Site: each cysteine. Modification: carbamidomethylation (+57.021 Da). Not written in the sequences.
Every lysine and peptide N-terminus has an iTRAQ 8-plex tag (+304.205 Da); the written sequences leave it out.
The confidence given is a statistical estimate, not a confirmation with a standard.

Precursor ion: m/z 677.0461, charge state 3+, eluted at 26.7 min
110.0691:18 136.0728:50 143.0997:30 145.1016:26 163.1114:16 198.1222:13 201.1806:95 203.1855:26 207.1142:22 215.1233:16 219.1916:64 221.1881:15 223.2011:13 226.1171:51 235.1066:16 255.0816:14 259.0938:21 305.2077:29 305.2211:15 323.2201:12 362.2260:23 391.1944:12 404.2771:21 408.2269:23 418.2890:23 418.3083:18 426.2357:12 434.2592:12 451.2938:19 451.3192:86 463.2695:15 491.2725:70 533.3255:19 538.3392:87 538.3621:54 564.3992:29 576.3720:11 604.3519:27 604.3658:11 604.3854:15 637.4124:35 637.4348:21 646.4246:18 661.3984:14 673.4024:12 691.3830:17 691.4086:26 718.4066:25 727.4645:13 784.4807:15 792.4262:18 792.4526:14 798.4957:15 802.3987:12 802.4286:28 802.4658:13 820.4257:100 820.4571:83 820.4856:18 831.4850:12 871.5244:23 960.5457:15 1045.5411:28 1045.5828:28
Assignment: GEISEPQLSFVSK
How sure: confident
PTMs: only the fixed ones; Chemical formula: C77[13C]14H149N21[15N]2O28; Theoretical neutral mass: 2028.1353 Da; Precursor mass error: -9.3 ppm; Explained intensity: 33%; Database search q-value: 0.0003; Measured neutral mass: 2028.116 Da; Order not fixed by the main ion series: P6-Q7
Identified fragments: 305.2077 whole tag; 362.2260 b1; 451.3192 y1; 463.2695 a2; 491.2725 b2; 538.3392 y2; 576.3720 a3; 604.3658 b3; 637.4124 y3; 691.3830 b4; 784.4807 y4; 802.4286 b5-H2O; 820.4257 b5; 871.5244 y5; 1045.5411 b7

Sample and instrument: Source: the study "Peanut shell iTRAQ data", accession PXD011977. The sample originates from Arachis hypogaea. Conditions of this sample: run type: fraction series; material: shell; extract: high-pH reversed-phase peptide fraction; itraq channels: mixed treatment conditions. Cleaved with trypsin. The instrument in this experiment was TripleTOF 5600.